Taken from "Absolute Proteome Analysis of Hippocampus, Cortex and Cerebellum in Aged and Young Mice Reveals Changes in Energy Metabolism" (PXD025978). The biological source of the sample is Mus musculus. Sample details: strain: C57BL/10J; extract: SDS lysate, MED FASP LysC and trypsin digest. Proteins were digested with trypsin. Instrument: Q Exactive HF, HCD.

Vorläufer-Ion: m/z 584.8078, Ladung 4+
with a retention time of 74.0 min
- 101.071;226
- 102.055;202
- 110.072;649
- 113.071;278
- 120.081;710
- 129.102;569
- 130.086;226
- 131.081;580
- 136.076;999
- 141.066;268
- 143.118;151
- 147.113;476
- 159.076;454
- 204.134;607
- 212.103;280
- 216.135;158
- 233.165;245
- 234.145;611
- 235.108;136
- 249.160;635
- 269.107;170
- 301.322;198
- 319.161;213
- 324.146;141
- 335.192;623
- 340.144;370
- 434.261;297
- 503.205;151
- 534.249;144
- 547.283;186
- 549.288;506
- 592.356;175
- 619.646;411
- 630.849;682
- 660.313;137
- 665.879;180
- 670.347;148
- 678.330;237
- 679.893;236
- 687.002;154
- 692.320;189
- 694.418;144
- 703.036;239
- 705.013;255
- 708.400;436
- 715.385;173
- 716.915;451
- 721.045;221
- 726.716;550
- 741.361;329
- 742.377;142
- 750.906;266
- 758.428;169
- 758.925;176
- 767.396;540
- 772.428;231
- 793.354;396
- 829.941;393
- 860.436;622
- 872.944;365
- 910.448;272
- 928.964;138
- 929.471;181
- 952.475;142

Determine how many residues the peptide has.
Residue count: 22.

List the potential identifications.
GTAVAICRRIGIFGQDEDVTSK - near certain, 99%

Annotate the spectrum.
101.071  imm Q
102.055  imm E
120.081  imm F
129.102  y1-H2O
130.086  y1-NH3
131.081  a2
141.066  b2-H2O
147.113  y1
159.076  b2
212.103  b3-H2O
216.135  y2-H2O
234.145  y2
335.192  y3
434.261  y4
549.288  y5
660.313  y6-H2O
678.330  y6
679.893  b13^2
703.036  y19^3
708.400  b14^2
726.716  y20^3
793.354  y7
829.941  b16^2

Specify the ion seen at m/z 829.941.
m/z 829.941 is b16^2: the first 16 residues (GTAVAICRRIGIFGQD), charge 2+.

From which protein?
Sarcoplasmic/endoplasmic reticulum calcium ATPase 2 (Atp2a2, O55143), residues 629 to 650.

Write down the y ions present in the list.
y1, y2, y3, y4, y5, y6, y7, y19 and y20.